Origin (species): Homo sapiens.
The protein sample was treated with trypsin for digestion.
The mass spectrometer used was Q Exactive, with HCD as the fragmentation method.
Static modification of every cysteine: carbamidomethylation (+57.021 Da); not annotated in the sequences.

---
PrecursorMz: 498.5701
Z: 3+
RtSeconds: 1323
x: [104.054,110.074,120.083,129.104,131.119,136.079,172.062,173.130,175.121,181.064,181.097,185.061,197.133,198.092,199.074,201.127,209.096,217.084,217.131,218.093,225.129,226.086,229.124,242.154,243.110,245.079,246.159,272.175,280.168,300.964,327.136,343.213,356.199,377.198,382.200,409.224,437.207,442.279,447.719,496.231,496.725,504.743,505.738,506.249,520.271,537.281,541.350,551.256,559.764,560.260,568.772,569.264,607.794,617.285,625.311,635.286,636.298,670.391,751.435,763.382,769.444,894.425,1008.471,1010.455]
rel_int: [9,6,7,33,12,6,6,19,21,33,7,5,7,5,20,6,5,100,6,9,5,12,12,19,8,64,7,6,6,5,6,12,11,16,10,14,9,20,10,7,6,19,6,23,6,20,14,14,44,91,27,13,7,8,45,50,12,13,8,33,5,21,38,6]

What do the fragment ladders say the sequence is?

With a charge of 3+, the precursor at m/z 498.5701 amounts to 1492.688 Da as a neutral molecule.

y ladder from the C-terminus, baseline water + proton = 19.018:
y1 175.121: +156.103 = R
y2 246.159: +71.038 = A
y3 377.198: +131.039 = M
y4 506.249: +129.051 = E
y5 635.286: +129.037 = E
y6 763.382: +128.096 = K
y7 894.425: +131.043 = M
y8 1008.471: +114.046 = N
The whole peptide (MH+) lies 485.22 above the last y ion, matching a gap, not read here

These singly charged ions give only part of the sequence: [485.22]NMKEEMAR.

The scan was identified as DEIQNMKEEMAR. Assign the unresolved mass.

DEIQ accounts for the 485.22 gap (calc. 485.212).
Calculated mass 1492.665 Da; observed 1492.688 Da.

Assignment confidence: 99%
Fragment ions:
175.121	y1
246.159	y2
377.198	y3
506.249	y4
635.286	y5
763.382	y6
382.200	y6 2+
894.425	y7
447.719	y7 2+
1008.471	y8
504.743	y8 2+
568.772	y9 2+
625.311	y10 2+
245.079	b2
617.285	y5-H2O
496.231	y8-NH3 2+
559.764	y9-H2O 2+
560.260	y9-NH3 2+
217.084	a2
242.154	int IQ
243.110	int QN
356.199	int IQN
104.054	imm(M)